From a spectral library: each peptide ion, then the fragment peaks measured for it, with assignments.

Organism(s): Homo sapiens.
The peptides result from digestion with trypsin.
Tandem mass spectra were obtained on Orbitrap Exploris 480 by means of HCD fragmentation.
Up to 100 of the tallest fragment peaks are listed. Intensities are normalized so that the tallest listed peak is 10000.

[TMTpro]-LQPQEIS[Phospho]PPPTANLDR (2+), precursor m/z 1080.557
110.071 <291>
136.076 <275>
138.055 <502>
167.081 <233>
168.066 <210>
175.119 <1630> [y1]
186.076 <169>
199.108 <167> [internal PT]
204.086 <305>
226.119 <354> [internal QP]
227.103 <521>
230.170 <740>
232.177 <213>
233.181 <373>
305.214 <1192> [tag ion]
323.226 <167>
355.162 <187> [internal PQE]
388.286 <217>
390.303 <1317> [a1]
418.298 <4170> [b1]
418.334 <182>
435.324 <266>
451.320 <1172>
500.248 <187> [y4-NH3]
517.273 <255> [y4]
518.363 <950> [a2]
545.354 <410>
546.357 <6704> [b2]
548.375 <397>
562.353 <172>
563.311 <202>
576.342 <294>
580.362 <388>
588.310 <382> [y5]
590.339 <264>
609.390 <210>
634.317 <208>
654.303 <224>
689.356 <198> [y6]
691.377 <187>
695.391 <203>
709.348 <316>
726.377 <442>
743.476 <166> [a4]
771.465 <685> [b4]
786.410 <681> [y7]
806.403 <884>
813.913 <285>
823.428 <292>
824.415 <166>
825.342 <323>
833.852 <288>
866.436 <306> [y8-NH3]
872.515 <334> [a5]
883.464 <1246> [y8]
899.461 <293>
900.512 <1176> [b5]
920.484 <244>
932.389 <293>
934.518 <220>
936.492 <202>
940.904 <385>
962.505 <847> [y9-H2O]
963.491 <849> [y9-NH3]
980.516 <10000> [y9]
980.648 <204>
994.466 <281>
1013.601 <408> [b6]
1022.560 <248>
1023.058 <411>
1031.567 <3232> [precursor-H3PO4^2]
1040.574 <1134>
1047.876 <165>
1049.540 <836> [y10-H3PO4]
1065.597 <198>
1067.552 <394>
1082.617 <2472> [b7-H3PO4]
1100.629 <325>
1162.625 <1031> [y11-H3PO4]
1179.665 <251> [b8-H3PO4]
1180.641 <214>
1273.659 <224>
1291.659 <569> [y12-H3PO4]
1342.662 <233>
1419.717 <219> [y13-H3PO4]
1498.770 <247>
1499.750 <277>
1516.775 <3220> [y14-H3PO4]
1534.786 <859>
1626.840 <176>
1627.812 <422>
1644.841 <429> [y15-H3PO4]
1887.988 <172>
1888.956 <184>
1889.992 <289>
1900.997 <396>
1901.995 <798>
1907.013 <759>
1920.000 <216>
1924.019 <176>
Reliability: high

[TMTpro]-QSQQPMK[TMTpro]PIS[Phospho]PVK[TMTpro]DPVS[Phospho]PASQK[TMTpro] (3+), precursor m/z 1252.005
138.055 <2812>
168.066 <1108>
204.087 <1864>
230.170 <3203>
232.177 <1369>
233.180 <1698>
274.092 <682>
305.214 <4905> [tag ion]
366.141 <668>
388.288 <3429>
405.280 <785> [a1]
433.273 <3189> [b1]
434.257 <888>
451.320 <6882> [y1]
499.295 <854>
520.306 <997> [b2]
529.284 <1205>
554.870 <2901>
564.404 <1931>
577.792 <1323>
579.378 <1496> [y2]
586.328 <570>
611.413 <684>
624.380 <1221>
624.884 <1244>
642.315 <935>
642.813 <1051>
648.362 <2981> [b3]
661.403 <1487> [internal PMK[TMTpro]]
665.395 <1233>
666.411 <3876> [y3]
673.369 <1241>
690.328 <860>
690.823 <998>
699.337 <4001>
699.413 <995>
704.917 <924>
711.475 <834>
718.414 <616>
718.913 <3711> [b7^2]
737.449 <809> [y4]
744.458 <2230> [internal PVK[TMTpro]D]
747.363 <582>
748.426 <1832> [a4]
755.879 <1226>
758.411 <578> [b4-H2O]
775.420 <556>
776.421 <7883> [b4]
798.504 <957>
813.481 <823>
823.992 <875> [b9^2]
828.455 <812>
833.502 <747>
834.500 <8840> [y5]
858.491 <2309> [b10-H3PO4^2]
903.523 <2681> [y6-H3PO4]
912.551 <609>
922.053 <1694> [y12-H3PO4^2]
928.222 <600>
940.563 <1150>
956.561 <927> [b12-H3PO4^2]
965.571 <606>
1002.593 <552> [y7-H3PO4]
1004.521 <2137> [b6]
1005.542 <1023> [b12^2]
1021.539 <1086>
1023.619 <2373>
1057.554 <675>
1061.632 <1683>
1070.629 <554>
1081.636 <956>
1098.640 <674>
1099.642 <10000> [y8-H3PO4]
1108.733 <878>
1110.615 <816> [y15-H3PO4^2]
1117.648 <1353>
1121.593 <781>
1172.706 <1225> [b13-H3PO4^2]
1181.025 <959>
1186.358 <646>
1186.695 <3725>
1192.704 <1390>
1197.633 <1742> [y8]
1203.118 <658>
1214.664 <1855> [y9-H3PO4]
1219.353 <813> [precursor-H3PO4^3]
1221.707 <920> [b13^2]
1229.716 <845>
1230.215 <3689> [b14-H3PO4^2]
1239.225 <972>
1276.687 <796>
1279.210 <986> [b14^2]
1362.790 <1293>
1391.835 <1421>
1408.814 <1274>
1435.825 <743>
1436.817 <4599> [b7]
1646.971 <1349> [b9]
1684.023 <783>
1715.966 <956> [b10-H3PO4]
Reliability: high

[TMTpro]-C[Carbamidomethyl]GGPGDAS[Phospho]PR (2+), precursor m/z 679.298
112.087 <218> [imm. R-NH3]
115.086 <101>
122.166 <130>
152.057 <282>
158.092 <180> [y1-NH3]
167.082 <147>
175.119 <1438> [y1]
195.076 <178>
210.124 <103>
212.140 <103>
230.171 <336>
232.177 <103>
233.180 <223>
254.161 <197> [y2-H2O]
255.145 <604> [y2-NH3]
272.172 <5269> [y2]
305.214 <355> [tag ion]
323.225 <165>
324.166 <312>
341.194 <225> [y3-H3PO4]
352.162 <124>
352.198 <146>
395.204 <242>
412.230 <6030> [y4-H3PO4]
421.160 <111> [y3-H2O]
430.241 <498>
437.249 <301> [a1]
465.245 <849> [b1]
492.220 <176>
509.247 <144>
510.236 <235>
520.250 <503>
522.266 <508> [b2]
527.256 <108> [y5-H3PO4]
529.256 <441>
579.288 <1202> [b3]
581.321 <100>
584.803 <127>
587.660 <114>
591.288 <161>
600.297 <150>
612.794 <163>
621.303 <536>
629.867 <209>
630.309 <10000> [precursor-H3PO4^2]
630.368 <966>
639.315 <1693>
639.374 <131>
664.306 <161>
681.330 <395> [y7-H3PO4]
688.249 <114>
733.361 <375> [b5]
738.354 <307> [y8-H3PO4]
750.388 <189>
751.372 <127>
776.405 <226>
778.347 <153>
795.374 <648> [y9-H3PO4]
848.389 <3079> [b6]
919.425 <388> [b7]
955.404 <290>
970.441 <116>
988.447 <1691> [b8-H3PO4]
1006.458 <397>
1012.437 <134>
1027.443 <202>
1030.450 <368>
1043.463 <110>
1081.451 <494>
1084.464 <323>
1085.476 <347>
1086.464 <348>
1087.472 <490>
1097.593 <143>
1098.471 <1842>
1098.596 <287>
1099.473 <3699>
1099.592 <309>
1102.484 <1823>
1104.493 <2666>
1116.481 <228>
1117.487 <342>
1120.495 <234>
1121.500 <287>
1122.509 <299>
1123.493 <193>
1127.472 <136>
1128.472 <168>
1129.474 <199>
1132.494 <106>
1133.498 <134>
Reliability: high

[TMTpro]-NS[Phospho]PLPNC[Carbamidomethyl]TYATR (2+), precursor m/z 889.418
112.087 <443> [imm. R-NH3]
136.076 <201> [imm. Y]
157.109 <212> [y1-H2O]
158.093 <226> [y1-NH3]
175.119 <1498> [y1]
179.170 <200>
212.103 <458> [internal PN]
230.170 <1058>
233.181 <359>
248.195 <235>
259.140 <367> [y2-NH3]
276.167 <312> [y2]
281.125 <199>
305.215 <1147> [tag ion]
344.138 <222>
347.205 <408> [y3]
364.160 <233>
372.133 <432> [internal PNC[Carbamidomethyl]]
382.173 <213>
388.288 <276>
391.263 <309> [a1]
418.301 <224>
419.258 <2018> [b1]
437.269 <187>
451.321 <346>
455.172 <207>
473.182 <354> [internal PNC[Carbamidomethyl]T]
478.295 <270>
488.279 <7256> [b2-H3PO4]
506.290 <1232>
510.267 <677> [y4]
541.342 <186>
585.331 <697> [b3-H3PO4]
593.307 <193> [y5-H2O]
608.251 <245>
611.315 <533> [y5]
618.236 <218>
636.245 <233> [internal PNC[Carbamidomethyl]TY]
670.420 <723>
688.431 <459>
698.415 <1931> [b4-H3PO4]
707.284 <274> [internal PNC[Carbamidomethyl]TYA]
716.426 <1130>
768.400 <670> [a4]
771.347 <683> [y6]
790.320 <254>
796.393 <1326> [b4]
827.420 <177>
831.423 <963>
840.429 <8174> [precursor-H3PO4^2]
849.434 <8008>
868.364 <382> [y7-NH3]
880.412 <327> [precursor-H2O^2]
885.389 <257> [y7]
947.406 <229>
964.436 <371> [y8-H2O]
965.417 <1113> [y8-NH3]
982.442 <6060> [y8]
1095.522 <534> [y9]
1105.520 <183>
1148.555 <383>
1174.568 <643> [y10-H2O]
1175.556 <892> [y10-NH3]
1192.578 <10000> [y10]
1243.587 <222>
1261.600 <1652> [y11-H3PO4]
1279.608 <604>
1341.584 <188>
1358.621 <299>
1375.637 <671>
1393.654 <196>
1432.682 <281>
1447.689 <192>
1448.685 <211>
1450.680 <568>
1451.702 <245>
1465.698 <177>
1468.702 <337>
1476.701 <183>
1477.701 <208>
1484.676 <240>
1500.708 <248>
1501.695 <938>
1504.701 <514>
1505.714 <781>
1506.713 <793>
1518.713 <1957>
1519.713 <3484>
1522.724 <2324>
1523.730 <2423>
1524.731 <3149>
1536.728 <991>
1537.725 <1912>
1540.739 <1145>
1541.740 <1405>
1542.742 <1851>
1548.709 <215>
1549.711 <235>
1551.724 <179>
1552.737 <186>
Reliability: high